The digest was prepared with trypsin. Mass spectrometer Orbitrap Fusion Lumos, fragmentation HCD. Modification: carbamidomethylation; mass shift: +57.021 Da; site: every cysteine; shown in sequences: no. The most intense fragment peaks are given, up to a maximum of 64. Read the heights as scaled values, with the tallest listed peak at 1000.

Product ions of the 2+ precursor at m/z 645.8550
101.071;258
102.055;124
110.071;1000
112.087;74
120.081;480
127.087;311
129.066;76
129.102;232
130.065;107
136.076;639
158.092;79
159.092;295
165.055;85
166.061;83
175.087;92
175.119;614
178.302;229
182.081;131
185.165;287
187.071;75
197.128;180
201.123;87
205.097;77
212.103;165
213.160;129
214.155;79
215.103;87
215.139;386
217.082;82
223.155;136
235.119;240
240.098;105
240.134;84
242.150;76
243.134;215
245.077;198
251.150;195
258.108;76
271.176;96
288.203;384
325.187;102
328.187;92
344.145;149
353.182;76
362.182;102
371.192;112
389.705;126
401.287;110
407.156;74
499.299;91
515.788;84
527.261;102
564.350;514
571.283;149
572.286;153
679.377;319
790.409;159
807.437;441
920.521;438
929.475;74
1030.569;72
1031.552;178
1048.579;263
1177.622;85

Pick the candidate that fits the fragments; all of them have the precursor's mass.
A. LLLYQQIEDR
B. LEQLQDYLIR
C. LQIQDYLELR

Selected: B, LEQLQDYLIR. b and y ions matched: 2 for A, 11 for B and 4 for C.

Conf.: high
Assignments:
mz,ion
175.119,y_1
288.203,y_2
401.287,y_3
564.350,y_4
679.377,y_5
807.437,y_6
920.521,y_7
1048.579,y_8
1177.622,y_9
243.134,b_2
371.192,b_3
158.092,y_1-17
271.176,y_2-17
790.409,y_6-17
1030.569,y_8-18
1031.552,y_8-17
515.788,y_8-18(2+)
353.182,b_3-18
215.139,a_2
214.155,internal-QL-28
240.098,internal-EQ-18
242.150,internal-QL
258.108,internal-EQ
407.156,internal-QDY
101.071,imm Q
102.055,imm E
112.087,imm R-17
136.076,imm Y